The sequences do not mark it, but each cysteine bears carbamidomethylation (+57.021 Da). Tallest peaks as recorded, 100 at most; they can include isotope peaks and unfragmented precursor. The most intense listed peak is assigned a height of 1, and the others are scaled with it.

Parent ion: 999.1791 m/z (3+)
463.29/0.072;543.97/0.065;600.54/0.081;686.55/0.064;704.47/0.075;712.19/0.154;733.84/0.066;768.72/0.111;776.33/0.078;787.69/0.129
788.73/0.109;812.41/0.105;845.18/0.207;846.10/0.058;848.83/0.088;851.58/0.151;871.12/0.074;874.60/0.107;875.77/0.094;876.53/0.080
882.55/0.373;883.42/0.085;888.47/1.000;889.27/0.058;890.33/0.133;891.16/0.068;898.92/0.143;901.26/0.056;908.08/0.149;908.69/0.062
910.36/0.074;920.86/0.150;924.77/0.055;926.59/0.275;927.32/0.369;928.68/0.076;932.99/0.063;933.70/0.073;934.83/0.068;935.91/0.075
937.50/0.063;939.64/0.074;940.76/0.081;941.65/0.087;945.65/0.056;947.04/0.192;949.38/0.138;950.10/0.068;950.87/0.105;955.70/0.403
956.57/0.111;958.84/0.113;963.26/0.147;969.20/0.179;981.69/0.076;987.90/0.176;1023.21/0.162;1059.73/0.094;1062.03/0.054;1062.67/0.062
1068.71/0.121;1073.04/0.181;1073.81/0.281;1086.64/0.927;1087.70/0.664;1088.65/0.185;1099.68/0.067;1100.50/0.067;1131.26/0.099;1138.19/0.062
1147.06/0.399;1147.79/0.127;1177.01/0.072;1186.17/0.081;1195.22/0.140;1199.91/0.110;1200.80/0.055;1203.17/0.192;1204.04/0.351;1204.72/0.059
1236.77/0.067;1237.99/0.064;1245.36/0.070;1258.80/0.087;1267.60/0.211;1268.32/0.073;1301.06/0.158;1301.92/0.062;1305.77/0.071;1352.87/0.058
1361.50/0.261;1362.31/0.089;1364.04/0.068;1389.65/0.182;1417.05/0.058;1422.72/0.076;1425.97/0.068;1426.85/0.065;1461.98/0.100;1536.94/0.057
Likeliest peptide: unassigned

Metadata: The sample was taken from Staphylococcus aureus. Recorded for this sample: genotype: wild type; treatment: albumin bait; extract: albumin pull-down. Digestion of the proteins employed trypsin. Instrument: LTQ Orbitrap Elite; fragmentation: CID. The fragment scans are low resolution (about ±0.5 m/z).